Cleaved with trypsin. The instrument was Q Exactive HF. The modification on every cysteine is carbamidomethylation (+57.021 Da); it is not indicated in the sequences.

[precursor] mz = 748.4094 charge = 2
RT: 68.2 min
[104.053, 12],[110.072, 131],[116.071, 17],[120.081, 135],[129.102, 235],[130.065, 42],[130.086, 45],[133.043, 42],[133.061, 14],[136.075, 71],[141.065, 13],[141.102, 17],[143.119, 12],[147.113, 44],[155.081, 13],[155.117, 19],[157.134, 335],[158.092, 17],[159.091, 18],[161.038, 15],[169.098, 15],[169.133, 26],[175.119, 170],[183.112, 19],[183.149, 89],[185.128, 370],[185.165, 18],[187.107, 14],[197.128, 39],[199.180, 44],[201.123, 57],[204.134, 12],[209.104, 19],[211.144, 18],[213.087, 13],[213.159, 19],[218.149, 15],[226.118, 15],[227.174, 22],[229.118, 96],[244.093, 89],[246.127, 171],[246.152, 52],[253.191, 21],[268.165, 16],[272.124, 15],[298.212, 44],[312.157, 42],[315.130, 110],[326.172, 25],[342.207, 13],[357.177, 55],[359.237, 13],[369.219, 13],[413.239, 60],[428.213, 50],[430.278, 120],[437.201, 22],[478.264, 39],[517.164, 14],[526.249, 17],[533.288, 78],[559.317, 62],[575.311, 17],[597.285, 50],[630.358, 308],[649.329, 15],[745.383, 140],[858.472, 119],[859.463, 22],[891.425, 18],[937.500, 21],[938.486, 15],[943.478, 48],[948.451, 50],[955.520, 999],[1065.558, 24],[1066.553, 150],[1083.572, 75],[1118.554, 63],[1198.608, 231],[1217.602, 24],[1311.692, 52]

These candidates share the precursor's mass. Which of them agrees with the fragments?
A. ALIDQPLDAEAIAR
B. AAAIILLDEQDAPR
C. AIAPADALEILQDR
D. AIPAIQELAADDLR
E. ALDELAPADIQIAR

Choose A, ALIDQPLDAEAIAR. Matched fragment ions of the b and y series: 17 for A, 1 for B, 3 for C, 3 for D and 5 for E.

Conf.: fairly high, 90%
Competing matches: ALLDQPLDAEAIAR - very low, 5%
Identified fragments under the best match:
175.119 y1+
359.237 y3+
430.278 y4+
559.317 y5+
630.358 y6+
745.383 y7+
858.472 y8+
955.520 y9+
478.264 y9++
1083.572 y10+
1198.608 y11+
1311.692 y12+
185.128 b2+
298.212 b3+
413.239 b4+
937.500 b9+
1066.553 b10+
158.092 y1-NH3+
938.486 y9-NH3+
1065.558 y10-H2O+
533.288 y10-H2O++
157.134 a2+
183.149 internal-PL-CO
199.180 internal-LI-CO
201.123 internal-ID-CO
211.144 internal-PL
226.118 internal-QP
227.174 internal-LI
229.118 internal-ID
244.093 internal-DQ
272.124 internal-AEA
326.172 internal-PLD
357.177 internal-IDQ
526.249 internal-PLDAE
597.285 internal-PLDAEA